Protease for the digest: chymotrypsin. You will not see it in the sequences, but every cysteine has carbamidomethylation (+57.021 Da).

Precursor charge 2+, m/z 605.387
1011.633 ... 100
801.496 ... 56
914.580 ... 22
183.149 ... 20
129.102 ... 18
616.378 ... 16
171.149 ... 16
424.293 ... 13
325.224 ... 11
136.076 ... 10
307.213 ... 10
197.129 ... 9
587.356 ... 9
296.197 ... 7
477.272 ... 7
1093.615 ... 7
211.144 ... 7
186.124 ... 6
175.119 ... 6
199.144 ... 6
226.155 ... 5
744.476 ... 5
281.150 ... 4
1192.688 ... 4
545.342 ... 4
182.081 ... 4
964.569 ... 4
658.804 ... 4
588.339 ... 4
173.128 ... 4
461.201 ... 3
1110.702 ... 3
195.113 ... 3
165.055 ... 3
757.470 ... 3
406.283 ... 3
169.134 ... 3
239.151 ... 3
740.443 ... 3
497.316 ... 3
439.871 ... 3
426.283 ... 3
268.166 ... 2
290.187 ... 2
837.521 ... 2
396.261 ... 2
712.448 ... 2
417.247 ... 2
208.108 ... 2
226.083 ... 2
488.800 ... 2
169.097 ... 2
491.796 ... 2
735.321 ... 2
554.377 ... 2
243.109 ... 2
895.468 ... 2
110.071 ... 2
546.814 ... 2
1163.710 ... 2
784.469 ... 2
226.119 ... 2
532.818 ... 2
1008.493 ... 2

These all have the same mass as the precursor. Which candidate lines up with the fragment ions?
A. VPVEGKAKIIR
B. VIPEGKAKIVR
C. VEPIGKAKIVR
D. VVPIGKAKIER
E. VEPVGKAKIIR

Option D. Number of matched b and y ions: 5 for A, 2 for B, 2 for C, 11 for D and 2 for E.

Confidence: 0.99
Matched peaks: y9 1011.633, y7 801.496, y8 914.580, internal PI-28 183.149, y5 616.378, a2 171.149, internal VP 197.129, b3 296.197, internal PI 211.144, internal GK 186.124, y1 175.119, b2 199.144, y6 744.476, y4 545.342, y10 1110.702, internal VP-28 169.134, y9-18^2 497.316, internal PIG 268.166, internal PIGK 396.261, y3 417.247, y7-17 784.469